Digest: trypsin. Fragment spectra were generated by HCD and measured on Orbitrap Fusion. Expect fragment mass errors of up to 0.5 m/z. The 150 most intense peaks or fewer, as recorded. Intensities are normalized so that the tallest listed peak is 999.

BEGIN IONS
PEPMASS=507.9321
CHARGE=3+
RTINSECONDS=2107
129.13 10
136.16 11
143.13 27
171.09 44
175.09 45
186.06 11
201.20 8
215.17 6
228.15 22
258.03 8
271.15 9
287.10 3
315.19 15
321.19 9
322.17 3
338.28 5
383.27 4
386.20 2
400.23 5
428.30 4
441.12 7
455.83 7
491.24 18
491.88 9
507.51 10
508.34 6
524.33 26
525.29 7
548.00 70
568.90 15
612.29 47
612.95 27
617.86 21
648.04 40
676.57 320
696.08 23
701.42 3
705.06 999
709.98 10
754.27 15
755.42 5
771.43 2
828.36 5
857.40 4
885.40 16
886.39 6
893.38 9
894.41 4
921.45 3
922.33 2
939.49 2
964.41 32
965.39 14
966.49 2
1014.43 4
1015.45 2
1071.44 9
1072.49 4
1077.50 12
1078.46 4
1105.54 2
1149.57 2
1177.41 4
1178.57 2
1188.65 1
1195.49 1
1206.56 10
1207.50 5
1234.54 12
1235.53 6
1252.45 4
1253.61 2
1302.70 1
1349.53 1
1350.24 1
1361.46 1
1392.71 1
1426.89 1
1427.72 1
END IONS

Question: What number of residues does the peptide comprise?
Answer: Its length is 13 residues.

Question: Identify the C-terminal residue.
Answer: R = arginine.

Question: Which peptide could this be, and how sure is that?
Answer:
#1 LGGAEIARTEWYR (prob. 99%)

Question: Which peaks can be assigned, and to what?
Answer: 143.13 a2, 171.09 b2, 175.09 y1, 228.15 b3, 524.33 y3, 525.29 y3 isotope, 548.00 y8++, 648.04 y10++, 676.57 y11++, 705.06 y12++, 964.41 y7-NH3, 965.39 y7-NH3 isotope

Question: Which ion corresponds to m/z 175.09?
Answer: The peak at m/z 175.09 is y1: the last residue (R), charge 1+.

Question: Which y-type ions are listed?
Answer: y1, y3, y8, y10, y11 and y12.

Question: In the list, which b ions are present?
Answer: b2 and b3.